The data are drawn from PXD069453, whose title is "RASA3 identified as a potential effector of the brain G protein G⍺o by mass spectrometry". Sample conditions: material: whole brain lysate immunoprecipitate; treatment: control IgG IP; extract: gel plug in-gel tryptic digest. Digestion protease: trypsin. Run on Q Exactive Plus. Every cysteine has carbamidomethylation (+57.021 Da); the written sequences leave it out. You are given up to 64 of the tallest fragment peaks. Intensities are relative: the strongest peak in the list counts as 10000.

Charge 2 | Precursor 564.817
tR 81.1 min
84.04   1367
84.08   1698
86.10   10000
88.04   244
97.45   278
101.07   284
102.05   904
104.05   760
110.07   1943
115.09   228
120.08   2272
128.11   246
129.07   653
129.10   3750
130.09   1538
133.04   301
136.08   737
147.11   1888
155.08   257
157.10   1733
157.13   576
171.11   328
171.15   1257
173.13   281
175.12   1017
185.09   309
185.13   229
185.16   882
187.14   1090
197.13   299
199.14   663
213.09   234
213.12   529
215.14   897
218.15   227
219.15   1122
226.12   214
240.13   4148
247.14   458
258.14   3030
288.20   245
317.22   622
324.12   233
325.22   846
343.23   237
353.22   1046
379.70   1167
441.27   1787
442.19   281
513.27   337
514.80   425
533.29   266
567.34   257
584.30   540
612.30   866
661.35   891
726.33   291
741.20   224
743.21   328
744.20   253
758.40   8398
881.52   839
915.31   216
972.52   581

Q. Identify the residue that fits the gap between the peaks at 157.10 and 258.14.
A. Taking the difference yields 101.04, in agreement with threonine (T), residue mass 101.05.

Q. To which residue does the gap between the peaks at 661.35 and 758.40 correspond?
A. The residue matching the gap of 97.05 is proline (P), residue mass 97.05.

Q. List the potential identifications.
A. GVTLPGASEGIK
Confidence in the match: almost certain, 99%

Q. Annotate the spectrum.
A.
y1 147.11
y3 317.22
y5 533.29
y7 661.35
y8 758.40
y8^2 379.70
y10 972.52
b2 157.10
b3 258.14
y1-NH3 130.09
b3-H2O 240.13
b4-H2O 353.22
a2 129.10
internal GA-CO 101.07
internal GA 129.07
internal PG 155.08
internal GI 171.11
internal TL-CO 187.14
internal TL-H2O 197.13
internal TL 215.14
internal PGA 226.12
internal PGASE 442.19
Imm-E-H2O 84.04
Imm-K-NH3 84.08
Imm-L/I 86.10
Imm-E 102.05

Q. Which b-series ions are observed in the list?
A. b2 and b3.

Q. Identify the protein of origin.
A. Sodium- and chloride-dependent GABA transporter 3 (Slc6a11, P31650), residues 267 to 278.

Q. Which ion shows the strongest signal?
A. m/z 86.10 represents Imm-L/I, namely the immonium ion of leucine or isoleucine.

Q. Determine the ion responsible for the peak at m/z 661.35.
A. m/z 661.35: y7, the last 7 residues (GASEGIK), charge 1+.